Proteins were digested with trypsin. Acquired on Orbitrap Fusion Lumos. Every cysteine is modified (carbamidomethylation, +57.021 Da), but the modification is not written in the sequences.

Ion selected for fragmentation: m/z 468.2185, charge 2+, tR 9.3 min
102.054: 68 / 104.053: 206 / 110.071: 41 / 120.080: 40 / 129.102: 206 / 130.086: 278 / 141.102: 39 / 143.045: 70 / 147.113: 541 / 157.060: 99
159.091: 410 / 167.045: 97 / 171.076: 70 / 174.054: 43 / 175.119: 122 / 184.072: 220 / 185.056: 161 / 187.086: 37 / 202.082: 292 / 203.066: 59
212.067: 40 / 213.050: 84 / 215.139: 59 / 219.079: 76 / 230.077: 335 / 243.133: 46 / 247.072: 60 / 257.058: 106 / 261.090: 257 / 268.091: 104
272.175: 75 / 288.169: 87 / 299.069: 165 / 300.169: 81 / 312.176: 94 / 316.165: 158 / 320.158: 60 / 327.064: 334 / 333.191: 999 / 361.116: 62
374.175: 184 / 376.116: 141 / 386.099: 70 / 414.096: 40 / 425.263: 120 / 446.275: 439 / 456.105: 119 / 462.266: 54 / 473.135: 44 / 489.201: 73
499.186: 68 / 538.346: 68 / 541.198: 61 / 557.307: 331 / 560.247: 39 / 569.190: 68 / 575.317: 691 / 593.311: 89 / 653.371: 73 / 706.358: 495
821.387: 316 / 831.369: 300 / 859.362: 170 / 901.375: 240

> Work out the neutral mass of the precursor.
M = (m/z − 1.00728) × 2 = 934.422 Da.

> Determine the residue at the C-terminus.
Lysine, written K.

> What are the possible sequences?
NDMELWK
Certainty: very strong, 99%

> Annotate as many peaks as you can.
y(1) +K (147.113), y(2) +W (333.191), y(3) +L (446.275), y(4) +E (575.317), y(5) +M (706.358), y(6) +D (821.387), b(2) +ND (230.077), b(3) +M (361.116), y(1)-18 (129.102), y(1)-17 (130.086), y(2)-17 (316.165), y(4)-18 (557.307), b(2)-18 (212.067), b(2)-17 (213.050), b(4)-17 (473.135), a(2) (202.082), int. EL-28 (215.139), int. DM-28 (219.079), int. EL (243.133), int. DM (247.072), int. ME (261.090), int. LW-28 (272.175), int. LW (300.169), int. MEL (374.175), int. DME (376.116), int. DMEL (489.201), imm. E (102.054), imm. M (104.053), imm. W (159.091)

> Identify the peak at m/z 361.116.
The peak at m/z 361.116 is b(3): the first 3 residues (NDM), charge 1+.

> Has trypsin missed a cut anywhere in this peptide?
Missed sites: 0.

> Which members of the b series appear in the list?
b2 and b3.

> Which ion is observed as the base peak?
You are looking at y(2) at m/z 333.191, which corresponds to the last 2 residues (WK), charge 1+.